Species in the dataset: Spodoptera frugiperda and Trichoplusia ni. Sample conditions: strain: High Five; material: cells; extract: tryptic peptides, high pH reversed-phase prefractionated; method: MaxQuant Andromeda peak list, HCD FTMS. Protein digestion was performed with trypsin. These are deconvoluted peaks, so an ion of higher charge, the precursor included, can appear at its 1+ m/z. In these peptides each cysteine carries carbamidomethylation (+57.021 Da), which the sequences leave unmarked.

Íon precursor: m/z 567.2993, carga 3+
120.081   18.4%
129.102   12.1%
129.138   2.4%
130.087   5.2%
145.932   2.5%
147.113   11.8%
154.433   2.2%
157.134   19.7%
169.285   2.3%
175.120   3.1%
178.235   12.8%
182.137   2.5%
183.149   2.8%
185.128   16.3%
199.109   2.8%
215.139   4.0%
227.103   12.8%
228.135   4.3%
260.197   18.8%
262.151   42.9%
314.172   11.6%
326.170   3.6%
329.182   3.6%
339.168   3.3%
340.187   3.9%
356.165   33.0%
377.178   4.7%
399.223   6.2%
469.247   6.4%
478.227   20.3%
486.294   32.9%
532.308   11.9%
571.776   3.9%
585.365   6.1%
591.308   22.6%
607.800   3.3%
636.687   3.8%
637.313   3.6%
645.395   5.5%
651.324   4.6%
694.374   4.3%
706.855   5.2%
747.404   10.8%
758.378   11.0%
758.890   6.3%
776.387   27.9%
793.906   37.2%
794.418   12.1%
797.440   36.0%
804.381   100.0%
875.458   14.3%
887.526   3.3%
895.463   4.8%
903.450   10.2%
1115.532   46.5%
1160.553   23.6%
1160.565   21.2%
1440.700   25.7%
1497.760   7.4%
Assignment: LAELIPEVPDVPELK with a calcium ion in place of two protons (+37.947 Da) (unlocalised) (confidence 0.90)
Precursor neutral mass: 1698.876 Da
Matched peaks:
804.381,b(7)
1115.532,b(10)
793.906,y(14)(2+)
797.440,y(7)
486.294,y(4)
776.387,a(7)
1440.700,b(13)
1160.553,y(10)
157.134,a(2)
260.197,y(2)
185.128,b(2)
875.458,a(8)
227.103,int PE
129.102,y(1)-18
147.113,y(1)
314.172,b(3)
758.378,y(13)(2+)
903.450,b(8)
1497.760,y(13)-18
399.223,y(7)(2+)
585.365,y(5)
130.087,y(1)-17
340.187,int PEL
571.776,y(10)-18(2+)
326.170,int VPE
637.313,y(11)(2+)
199.109,int PE-28